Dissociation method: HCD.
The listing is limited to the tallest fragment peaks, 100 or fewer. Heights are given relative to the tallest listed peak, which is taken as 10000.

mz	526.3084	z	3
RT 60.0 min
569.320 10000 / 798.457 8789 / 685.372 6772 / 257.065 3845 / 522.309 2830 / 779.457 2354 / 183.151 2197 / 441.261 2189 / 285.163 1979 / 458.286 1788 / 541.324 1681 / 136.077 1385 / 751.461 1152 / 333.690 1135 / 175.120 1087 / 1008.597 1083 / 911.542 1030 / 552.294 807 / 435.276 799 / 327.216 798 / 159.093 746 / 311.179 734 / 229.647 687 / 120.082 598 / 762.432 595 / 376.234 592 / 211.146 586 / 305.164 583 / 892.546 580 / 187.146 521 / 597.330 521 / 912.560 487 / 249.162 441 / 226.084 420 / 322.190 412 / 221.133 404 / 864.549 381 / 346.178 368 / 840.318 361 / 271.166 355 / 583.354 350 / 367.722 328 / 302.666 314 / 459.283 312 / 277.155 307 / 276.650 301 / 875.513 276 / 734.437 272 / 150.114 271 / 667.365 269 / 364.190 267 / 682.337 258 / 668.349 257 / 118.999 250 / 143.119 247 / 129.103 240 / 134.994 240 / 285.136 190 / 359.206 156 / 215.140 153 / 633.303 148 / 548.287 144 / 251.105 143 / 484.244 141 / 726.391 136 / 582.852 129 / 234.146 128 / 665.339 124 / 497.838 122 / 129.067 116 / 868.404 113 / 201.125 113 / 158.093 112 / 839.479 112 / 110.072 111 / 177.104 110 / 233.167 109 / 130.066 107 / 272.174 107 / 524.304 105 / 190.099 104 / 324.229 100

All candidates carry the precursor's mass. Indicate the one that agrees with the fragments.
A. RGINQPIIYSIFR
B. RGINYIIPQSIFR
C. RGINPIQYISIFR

Answer: A

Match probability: 99%
Annotated peaks: {"immonium F": 120.082, "immonium Y": 136.077, "y1-NH3": 158.093, "y1": 175.120, "PI-CO internal": 183.151, "SI internal": 201.125, "PI internal": 211.146, "b4²⁺": 221.133, "IY-CO internal": 249.162, "YS internal": 251.105, "b5-NH3²⁺": 276.650, "IY internal": 277.155, "b5²⁺": 285.163, "y2-NH3": 305.164, "y2": 322.190, "PII internal": 324.229, "b3": 327.216, "b6²⁺": 333.690, "IYS-H2O internal": 346.178, "IYS internal": 364.190, "y3": 435.276, "b4": 441.261, "y4": 522.309, "a5": 541.324, "b5-NH3": 552.294, "b5": 569.320, "y5-H2O": 667.365, "y5-NH3": 668.349, "y5": 685.372, "a7": 751.461, "b7-NH3": 762.432, "b7": 779.457, "y6": 798.457, "a8": 864.549, "b8-NH3": 875.513, "b8": 892.546, "y7": 911.542, "y8": 1008.597}